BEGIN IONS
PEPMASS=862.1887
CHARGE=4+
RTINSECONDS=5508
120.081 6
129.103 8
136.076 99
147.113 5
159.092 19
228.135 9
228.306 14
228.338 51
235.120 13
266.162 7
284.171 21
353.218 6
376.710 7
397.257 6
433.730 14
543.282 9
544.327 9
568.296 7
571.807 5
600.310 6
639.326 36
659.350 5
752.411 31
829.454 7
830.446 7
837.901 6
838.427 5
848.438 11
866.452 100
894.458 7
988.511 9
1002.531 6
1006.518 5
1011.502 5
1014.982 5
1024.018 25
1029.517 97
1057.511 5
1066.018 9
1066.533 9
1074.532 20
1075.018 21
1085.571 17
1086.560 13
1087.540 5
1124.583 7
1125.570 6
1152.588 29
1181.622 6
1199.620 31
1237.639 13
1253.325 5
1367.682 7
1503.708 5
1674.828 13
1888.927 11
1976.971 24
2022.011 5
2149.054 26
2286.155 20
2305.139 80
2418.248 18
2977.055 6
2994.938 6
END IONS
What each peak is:
ion	m/z
b8	866.452
Imm-Y	136.076
b9	1029.517
b6	639.326
b7	752.411
b11	1199.620
y21²⁺	1152.588
y18²⁺	1024.018
y2	284.171
y19²⁺	1074.532
y21-H2O	2286.155
b8²⁺	433.730
y10	1237.639
y14	1674.828
b2	235.120
b8-H2O	848.438
y16	1888.927
LN internal	228.135
y19-NH3²⁺	1066.018
y4	544.327
y1-H2O	129.103
y2-H2O	266.162
b10-H2O	1124.583
y15²⁺	894.458
y7	829.454
b7²⁺	376.710
b5	568.296
y14²⁺	837.901
y3	397.257
Imm-F	120.081
b10-NH3	1125.570
b11²⁺	600.310
b11-H2O	1181.622
b9-H2O	1011.502
y5	659.350
b10²⁺	571.807
y1	147.113
y18-H2O²⁺	1014.982
Rank 1: HPAYVALNYLGVTASTLGNHEFNFGLDFLHK - almost certain
PTMs: none
Molecular formula: C161H233N41O44
Monoisotopic mass: 3444.7255 Da
Precursor mass error: +0.1 ppm
Share of listed intensity explained: 65%
Bonds covered: 20 of 30
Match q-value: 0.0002
Protein's organism: Kingella kingae
Neutral mass: 3444.726 Da
Order taken from the database: H1-P2, A3-V5, A14-S15, G18-E21, F22-F24, G25-L26

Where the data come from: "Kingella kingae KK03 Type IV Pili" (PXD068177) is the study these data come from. The sample was obtained from Kingella kingae PYKK081. Conditions of this sample: strain: KK03; genotype: wild type; material: purified type IV pili; medium: chocolate agar. The digesting enzyme was trypsin. The instrument was Orbitrap Exploris 480.